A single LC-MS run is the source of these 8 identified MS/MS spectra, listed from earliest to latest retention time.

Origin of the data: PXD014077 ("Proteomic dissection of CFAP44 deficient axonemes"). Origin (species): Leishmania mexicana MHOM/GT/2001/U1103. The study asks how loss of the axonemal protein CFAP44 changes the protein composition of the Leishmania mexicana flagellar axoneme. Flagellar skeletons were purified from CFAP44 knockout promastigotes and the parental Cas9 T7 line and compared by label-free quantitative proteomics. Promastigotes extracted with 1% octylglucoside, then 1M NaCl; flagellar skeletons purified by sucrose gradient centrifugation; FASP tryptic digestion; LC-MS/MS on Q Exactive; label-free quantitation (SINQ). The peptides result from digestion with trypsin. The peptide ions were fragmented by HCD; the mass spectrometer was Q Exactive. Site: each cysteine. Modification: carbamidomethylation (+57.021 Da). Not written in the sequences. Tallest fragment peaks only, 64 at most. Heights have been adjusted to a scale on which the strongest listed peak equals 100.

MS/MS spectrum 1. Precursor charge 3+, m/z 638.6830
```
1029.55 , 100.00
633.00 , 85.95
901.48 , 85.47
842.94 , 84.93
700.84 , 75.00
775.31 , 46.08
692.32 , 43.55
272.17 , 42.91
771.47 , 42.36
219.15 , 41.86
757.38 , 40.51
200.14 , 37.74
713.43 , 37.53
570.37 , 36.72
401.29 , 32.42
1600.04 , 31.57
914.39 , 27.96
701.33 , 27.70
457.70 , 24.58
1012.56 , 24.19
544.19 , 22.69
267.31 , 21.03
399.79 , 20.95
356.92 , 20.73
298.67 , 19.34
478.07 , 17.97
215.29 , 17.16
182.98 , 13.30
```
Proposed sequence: RSCAGAGDRLVQEIILR
Match probability: 90%
Lower-ranked matches: nothing close
Fragment ions:
  401.29 y3
  457.70 b9-NH3²⁺
  570.37 y9²⁺
  633.00 parent-NH3³⁺
  692.32 b13-NH3²⁺
  700.84 b13²⁺
  757.38 b14²⁺
  771.47 y6
  775.31 b8
  914.39 b9-NH3

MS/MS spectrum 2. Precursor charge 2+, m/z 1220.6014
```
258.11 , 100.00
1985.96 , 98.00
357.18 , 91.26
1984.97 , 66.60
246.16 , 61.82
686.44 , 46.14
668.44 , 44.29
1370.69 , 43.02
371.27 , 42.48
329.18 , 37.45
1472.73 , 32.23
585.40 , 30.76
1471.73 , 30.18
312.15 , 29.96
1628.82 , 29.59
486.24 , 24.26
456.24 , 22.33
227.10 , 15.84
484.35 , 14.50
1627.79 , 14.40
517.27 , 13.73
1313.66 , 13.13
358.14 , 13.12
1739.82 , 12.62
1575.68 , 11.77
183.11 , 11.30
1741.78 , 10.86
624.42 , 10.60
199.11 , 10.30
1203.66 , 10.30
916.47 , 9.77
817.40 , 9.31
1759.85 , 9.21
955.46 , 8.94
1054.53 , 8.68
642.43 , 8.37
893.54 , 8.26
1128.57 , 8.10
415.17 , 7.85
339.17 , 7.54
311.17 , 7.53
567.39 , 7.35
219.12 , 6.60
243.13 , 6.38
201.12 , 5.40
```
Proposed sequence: GAEVVPEMGVTGPSVNVHYVGDAR
Match probability: 90%
Lower-ranked matches: nothing close
Fragment ions:
  183.11 internal VT-H2O
  199.11 internal PE-CO
  201.12 internal VT
  227.10 internal PE
  246.16 y2
  258.11 b3
  329.18 a4
  339.17 b4-H2O
  357.18 b4
  358.14 internal PEM
  415.17 internal PEMG
  456.24 b5
  517.27 y5
  817.40 y7
  916.47 y8
  1313.66 y12
  1370.69 y13
  1471.73 y14
  1472.73 y14+i
  1984.97 y19

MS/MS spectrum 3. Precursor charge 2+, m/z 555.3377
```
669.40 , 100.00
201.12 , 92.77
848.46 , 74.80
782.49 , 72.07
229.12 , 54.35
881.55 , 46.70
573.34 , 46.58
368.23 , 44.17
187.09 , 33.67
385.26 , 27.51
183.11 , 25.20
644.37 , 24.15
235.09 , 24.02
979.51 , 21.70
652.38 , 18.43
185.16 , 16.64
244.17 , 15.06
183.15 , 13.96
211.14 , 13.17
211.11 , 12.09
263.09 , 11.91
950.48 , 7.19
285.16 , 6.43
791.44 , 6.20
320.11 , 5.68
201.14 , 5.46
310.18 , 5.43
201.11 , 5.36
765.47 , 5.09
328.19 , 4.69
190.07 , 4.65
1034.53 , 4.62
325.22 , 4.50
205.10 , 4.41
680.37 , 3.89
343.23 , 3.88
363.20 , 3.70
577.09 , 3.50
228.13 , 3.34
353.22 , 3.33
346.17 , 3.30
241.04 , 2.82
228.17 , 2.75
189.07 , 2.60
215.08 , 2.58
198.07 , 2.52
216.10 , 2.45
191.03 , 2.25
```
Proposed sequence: EVVINGLPLR
Match probability: 90%
Lower-ranked matches: nothing close
Fragment ions:
  183.15 internal LP-CO
  201.12 a2
  211.11 b2-H2O
  211.14 internal LP
  228.13 internal IN
  229.12 b2
  285.16 internal ING
  310.18 b3-H2O
  328.19 b3
  368.23 y3-NH3
  385.26 y3
  652.38 y6-NH3
  669.40 y6
  765.47 y7-NH3
  782.49 y7
  881.55 y8

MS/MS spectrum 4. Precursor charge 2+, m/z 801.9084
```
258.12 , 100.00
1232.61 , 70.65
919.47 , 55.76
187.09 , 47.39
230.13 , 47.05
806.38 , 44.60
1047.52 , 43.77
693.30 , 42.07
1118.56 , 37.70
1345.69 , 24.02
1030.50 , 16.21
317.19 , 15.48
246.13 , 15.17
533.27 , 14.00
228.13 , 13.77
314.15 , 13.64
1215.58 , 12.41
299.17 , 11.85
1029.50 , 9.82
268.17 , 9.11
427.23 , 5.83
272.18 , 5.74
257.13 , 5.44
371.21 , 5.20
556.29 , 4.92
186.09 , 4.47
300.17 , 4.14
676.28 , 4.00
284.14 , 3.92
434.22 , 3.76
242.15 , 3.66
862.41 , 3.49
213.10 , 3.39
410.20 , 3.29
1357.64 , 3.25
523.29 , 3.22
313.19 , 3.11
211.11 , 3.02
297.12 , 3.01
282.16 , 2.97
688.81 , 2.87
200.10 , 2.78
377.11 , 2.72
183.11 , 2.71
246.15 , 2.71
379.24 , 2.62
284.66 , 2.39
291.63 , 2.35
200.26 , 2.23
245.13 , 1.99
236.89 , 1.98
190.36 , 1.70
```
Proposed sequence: AWINAQLICSEAAR
Match probability: 99%
Lower-ranked matches: nothing close
Fragment ions:
  186.09 internal NA
  200.10 internal AQ
  228.13 internal IN
  230.13 a2
  242.15 internal QL
  258.12 b2
  299.17 internal INA
  300.17 y3-NH3
  313.19 internal AQL
  314.15 internal NAQ
  317.19 y3
  371.21 b3
  377.11 internal CSE
  427.23 internal INAQ
  533.27 y5
  556.29 b5
  676.28 y6-NH3
  693.30 y6
  806.38 y7
  919.47 y8
  1029.50 y9-H2O
  1030.50 y9-NH3
  1047.52 y9
  1118.56 y10
  1215.58 y11-NH3
  1232.61 y11
  1345.69 y12
  1357.64 b12

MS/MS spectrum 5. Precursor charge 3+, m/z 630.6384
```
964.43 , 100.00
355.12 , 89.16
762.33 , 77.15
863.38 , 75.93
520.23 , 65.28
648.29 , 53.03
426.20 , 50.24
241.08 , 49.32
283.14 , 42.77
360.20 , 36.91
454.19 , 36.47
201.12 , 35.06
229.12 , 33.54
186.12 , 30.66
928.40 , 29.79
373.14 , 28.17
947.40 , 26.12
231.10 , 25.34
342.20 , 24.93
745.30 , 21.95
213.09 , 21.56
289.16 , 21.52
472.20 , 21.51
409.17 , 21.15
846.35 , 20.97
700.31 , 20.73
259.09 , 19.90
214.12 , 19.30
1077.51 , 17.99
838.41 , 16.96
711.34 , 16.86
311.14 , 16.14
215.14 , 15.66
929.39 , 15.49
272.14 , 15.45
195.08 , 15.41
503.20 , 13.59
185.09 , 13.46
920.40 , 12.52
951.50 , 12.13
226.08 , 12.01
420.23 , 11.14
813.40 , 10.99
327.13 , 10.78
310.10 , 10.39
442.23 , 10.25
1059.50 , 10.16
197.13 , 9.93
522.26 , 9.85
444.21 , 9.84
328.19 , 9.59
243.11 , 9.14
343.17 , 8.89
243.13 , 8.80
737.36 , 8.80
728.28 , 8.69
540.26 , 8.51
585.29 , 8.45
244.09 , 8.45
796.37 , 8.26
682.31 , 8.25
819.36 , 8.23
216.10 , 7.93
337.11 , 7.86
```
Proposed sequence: EENVLDLLTTNQCANR
Match probability: 99%
Lower-ranked matches: nothing close
Fragment ions:
  186.12 internal NV-CO
  197.13 internal LT-H2O
  201.12 internal LD-CO
  214.12 internal NV
  215.14 internal LT
  216.10 internal TN
  226.08 internal EN-H2O
  229.12 internal LD
  231.10 a2
  241.08 b2-H2O
  243.11 internal NQ
  244.09 internal EN
  259.09 b2
  272.14 y2-NH3
  289.16 y2
  328.19 internal VLD
  342.20 internal LDL
  355.12 b3-H2O
  360.20 y3
  373.14 b3
  444.21 a4
  454.19 b4-H2O
  472.20 b4
  503.20 y4-NH3
  520.23 y4
  585.29 b5
  648.29 y5
  682.31 b6-H2O
  700.31 b6
  745.30 y6-NH3
  762.33 y6
  796.37 b7-NH3
  813.40 b7
  846.35 y7-NH3
  863.38 y7
  947.40 y8-NH3
  964.43 y8
  1059.50 y9-H2O
  1077.51 y9

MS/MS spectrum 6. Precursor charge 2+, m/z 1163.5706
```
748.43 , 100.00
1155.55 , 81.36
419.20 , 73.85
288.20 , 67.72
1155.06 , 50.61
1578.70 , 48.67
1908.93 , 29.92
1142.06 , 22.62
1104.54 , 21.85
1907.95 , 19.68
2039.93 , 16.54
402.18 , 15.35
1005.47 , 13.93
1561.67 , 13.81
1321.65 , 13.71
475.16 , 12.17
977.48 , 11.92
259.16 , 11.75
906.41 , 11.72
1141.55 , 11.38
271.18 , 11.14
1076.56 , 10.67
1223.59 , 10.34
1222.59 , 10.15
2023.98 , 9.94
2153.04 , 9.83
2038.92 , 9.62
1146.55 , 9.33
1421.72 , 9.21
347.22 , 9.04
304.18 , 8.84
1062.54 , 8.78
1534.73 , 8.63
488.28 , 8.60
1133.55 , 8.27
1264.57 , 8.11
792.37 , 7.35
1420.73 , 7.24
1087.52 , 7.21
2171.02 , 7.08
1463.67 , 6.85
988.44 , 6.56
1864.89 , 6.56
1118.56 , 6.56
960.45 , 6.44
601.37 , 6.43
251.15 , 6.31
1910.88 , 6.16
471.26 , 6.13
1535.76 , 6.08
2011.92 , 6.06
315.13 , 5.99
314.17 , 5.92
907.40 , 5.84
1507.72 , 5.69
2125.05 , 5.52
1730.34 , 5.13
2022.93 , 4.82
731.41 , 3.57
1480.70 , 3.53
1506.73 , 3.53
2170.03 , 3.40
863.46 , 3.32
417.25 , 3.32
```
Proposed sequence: RFDTTGNNVVCAQDFLAELR
Match probability: 99%
Lower-ranked matches: nothing close
Fragment ions:
  271.18 y2-NH3
  288.20 y2
  304.18 b2
  314.17 internal LAE
  315.13 internal AQD
  402.18 b3-NH3
  417.25 y3
  419.20 b3
  471.26 y4-NH3
  475.16 internal CAQD
  488.28 y4
  601.37 y5
  731.41 y6-NH3
  748.43 y6
  792.37 b7
  863.46 y7
  906.41 b8
  977.48 a9
  988.44 b9-NH3
  1005.47 b9
  1062.54 y9
  1087.52 b10-NH3
  1104.54 b10
  1155.06 parent-NH3²⁺
  1155.55 parent-NH3²⁺+i
  1222.59 y10
  1223.59 y10+i
  1264.57 b11
  1321.65 y11
  1420.73 y12
  1421.72 y12+i
  1463.67 b13
  1561.67 b14-NH3
  1578.70 b14
  2038.92 b18
  2039.93 b18+i
  2170.03 y19
  2171.02 y19+i

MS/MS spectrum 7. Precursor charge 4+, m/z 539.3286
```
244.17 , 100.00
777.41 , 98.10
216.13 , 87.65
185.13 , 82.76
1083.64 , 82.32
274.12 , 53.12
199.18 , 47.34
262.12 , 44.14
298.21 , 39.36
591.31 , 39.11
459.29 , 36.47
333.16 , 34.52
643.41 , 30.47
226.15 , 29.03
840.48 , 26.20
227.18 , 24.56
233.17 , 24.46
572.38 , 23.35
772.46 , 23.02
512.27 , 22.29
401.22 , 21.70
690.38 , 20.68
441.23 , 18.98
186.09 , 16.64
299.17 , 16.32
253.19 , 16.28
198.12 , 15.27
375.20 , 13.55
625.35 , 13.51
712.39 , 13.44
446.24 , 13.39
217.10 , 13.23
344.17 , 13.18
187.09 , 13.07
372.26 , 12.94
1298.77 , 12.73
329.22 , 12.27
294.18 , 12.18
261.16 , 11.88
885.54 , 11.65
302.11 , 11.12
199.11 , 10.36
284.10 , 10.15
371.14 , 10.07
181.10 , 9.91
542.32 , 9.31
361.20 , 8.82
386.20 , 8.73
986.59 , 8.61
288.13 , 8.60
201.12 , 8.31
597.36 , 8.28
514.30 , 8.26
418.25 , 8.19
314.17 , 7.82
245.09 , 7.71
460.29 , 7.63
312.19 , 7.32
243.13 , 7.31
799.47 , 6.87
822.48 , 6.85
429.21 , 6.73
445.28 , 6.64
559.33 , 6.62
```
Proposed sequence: LALLFNALSKPTLEALSKPK
Match probability: 99%
Lower-ranked matches: nothing close
Fragment ions:
  185.13 b2
  226.15 y2-H2O
  244.17 y2
  294.18 internal PTL-H2O
  298.21 b3
  299.17 internal NAL
  312.19 internal PTL
  314.17 internal LEA
  329.22 internal LSK
  333.16 internal FNA
  372.26 y3
  375.20 internal LFN
  386.20 internal NALS
  441.23 internal PTLE
  445.28 internal ALLF
  446.24 internal LFNA
  459.29 y4
  512.27 internal PTLEA
  542.32 y10²⁺
  572.38 y5
  597.36 y11-H2O²⁺
  625.35 internal PTLEAL
  643.41 y6
  772.46 y7
  885.54 y8
  986.59 y9
  1083.64 y10
  1298.77 y12

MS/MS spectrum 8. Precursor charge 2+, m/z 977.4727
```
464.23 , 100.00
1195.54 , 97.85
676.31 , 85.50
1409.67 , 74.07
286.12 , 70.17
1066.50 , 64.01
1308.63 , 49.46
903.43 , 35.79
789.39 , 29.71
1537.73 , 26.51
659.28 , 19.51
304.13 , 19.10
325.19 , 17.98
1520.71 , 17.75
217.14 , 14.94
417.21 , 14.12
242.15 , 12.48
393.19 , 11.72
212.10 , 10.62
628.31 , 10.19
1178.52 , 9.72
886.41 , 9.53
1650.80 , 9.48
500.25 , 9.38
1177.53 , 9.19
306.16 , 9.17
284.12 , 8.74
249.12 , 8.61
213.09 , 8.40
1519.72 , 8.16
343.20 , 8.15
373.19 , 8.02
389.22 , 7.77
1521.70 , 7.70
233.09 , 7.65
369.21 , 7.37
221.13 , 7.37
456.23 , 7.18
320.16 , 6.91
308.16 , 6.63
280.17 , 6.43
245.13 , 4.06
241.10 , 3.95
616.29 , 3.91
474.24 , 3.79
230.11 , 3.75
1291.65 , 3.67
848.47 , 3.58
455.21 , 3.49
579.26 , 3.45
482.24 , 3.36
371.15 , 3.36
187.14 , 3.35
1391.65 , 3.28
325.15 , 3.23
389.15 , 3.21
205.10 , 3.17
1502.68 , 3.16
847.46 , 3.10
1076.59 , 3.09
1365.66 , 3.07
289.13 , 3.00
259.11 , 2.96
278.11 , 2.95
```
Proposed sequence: ATMLQTIEYNLPDASMR
Match probability: 99%
Lower-ranked matches: nothing close
Fragment ions:
  205.10 internal TM-CO
  212.10 internal QT-H2O
  213.09 internal PD
  217.14 internal ML-CO
  230.11 internal QT
  233.09 internal TM
  242.15 internal LQ
  245.13 internal ML
  278.11 internal YN
  284.12 internal PDA
  286.12 b3-H2O
  289.13 y2-NH3
  304.13 b3
  306.16 y2
  325.19 internal NLP
  343.20 internal LQT
  371.15 internal PDAS
  373.19 internal MLQ
  389.22 a4
  393.19 y3
  417.21 b4
  464.23 y4
  474.24 internal TMLQ
  579.26 y5
  628.31 b6-H2O
  659.28 y6-NH3
  676.31 y6
  789.39 y7
  886.41 y8-NH3
  903.43 y8
  1066.50 y9
  1177.53 y10-H2O
  1178.52 y10-NH3
  1195.54 y10
  1308.63 y11
  1391.65 y12-H2O
  1409.67 y12
  1519.72 y13-H2O
  1520.71 y13-NH3
  1537.73 y13
  1650.80 y14